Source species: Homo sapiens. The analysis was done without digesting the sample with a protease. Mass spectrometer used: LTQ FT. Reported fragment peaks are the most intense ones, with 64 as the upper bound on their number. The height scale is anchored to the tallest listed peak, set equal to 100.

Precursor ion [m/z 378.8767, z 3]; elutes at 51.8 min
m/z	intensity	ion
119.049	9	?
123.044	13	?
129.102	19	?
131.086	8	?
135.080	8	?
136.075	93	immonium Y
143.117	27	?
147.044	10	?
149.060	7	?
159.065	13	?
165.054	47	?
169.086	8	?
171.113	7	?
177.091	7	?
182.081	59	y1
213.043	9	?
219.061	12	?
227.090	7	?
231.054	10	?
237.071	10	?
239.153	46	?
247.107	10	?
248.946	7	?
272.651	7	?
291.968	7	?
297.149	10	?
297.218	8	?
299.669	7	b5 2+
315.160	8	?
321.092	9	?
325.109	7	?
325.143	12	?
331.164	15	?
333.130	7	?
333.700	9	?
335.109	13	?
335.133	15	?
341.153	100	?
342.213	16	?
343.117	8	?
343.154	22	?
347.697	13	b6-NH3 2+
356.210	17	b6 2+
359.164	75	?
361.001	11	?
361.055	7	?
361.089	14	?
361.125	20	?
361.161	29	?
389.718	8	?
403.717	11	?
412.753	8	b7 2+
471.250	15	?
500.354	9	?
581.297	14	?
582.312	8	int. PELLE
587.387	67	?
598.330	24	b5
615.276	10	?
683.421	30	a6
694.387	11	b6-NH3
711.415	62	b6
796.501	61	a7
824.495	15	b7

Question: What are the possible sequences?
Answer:
1. KSRPELLEY (confidence 95%)

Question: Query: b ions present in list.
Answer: b5, b6 and b7.